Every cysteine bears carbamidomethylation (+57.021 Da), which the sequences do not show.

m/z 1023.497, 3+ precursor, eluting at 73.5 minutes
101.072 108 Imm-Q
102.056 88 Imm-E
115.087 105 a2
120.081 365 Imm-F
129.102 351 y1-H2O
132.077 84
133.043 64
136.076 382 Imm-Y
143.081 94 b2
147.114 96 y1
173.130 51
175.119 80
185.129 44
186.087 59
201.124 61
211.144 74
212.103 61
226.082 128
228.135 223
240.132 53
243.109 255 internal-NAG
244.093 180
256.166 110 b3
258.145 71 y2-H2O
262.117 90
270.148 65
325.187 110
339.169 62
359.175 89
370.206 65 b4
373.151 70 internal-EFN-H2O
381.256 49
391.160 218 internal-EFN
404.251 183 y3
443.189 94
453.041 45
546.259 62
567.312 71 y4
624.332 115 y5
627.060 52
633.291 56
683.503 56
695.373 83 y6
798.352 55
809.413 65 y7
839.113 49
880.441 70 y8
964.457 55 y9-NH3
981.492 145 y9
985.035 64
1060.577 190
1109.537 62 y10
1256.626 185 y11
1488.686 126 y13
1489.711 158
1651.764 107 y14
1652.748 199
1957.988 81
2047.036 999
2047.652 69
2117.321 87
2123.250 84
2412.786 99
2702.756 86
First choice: AALNQSSIEFNELYTMFQTANAGYKEK
Chance of being right: 99%
Lower-ranked matches: -
Modified residues: none; Calculated monoisotopic mass: 3067.4597 Da; Share of listed intensity explained: 46%; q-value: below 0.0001; Protein match: Chemotaxis protein CheA (cheA, A0A0B7GWL2); Position in protein: 352-378; Neutral mass: 3067.469 Da; Stretches of unproven order: Q5-L13, T15-M16, K25-E26

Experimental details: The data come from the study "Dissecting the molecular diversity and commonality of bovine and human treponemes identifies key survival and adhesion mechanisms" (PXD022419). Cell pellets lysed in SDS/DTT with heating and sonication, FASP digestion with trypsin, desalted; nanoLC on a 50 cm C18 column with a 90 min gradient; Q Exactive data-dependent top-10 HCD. Conditions of this sample: material: cell pellet. Digestion of the proteins employed trypsin. Acquisition was done on Q Exactive.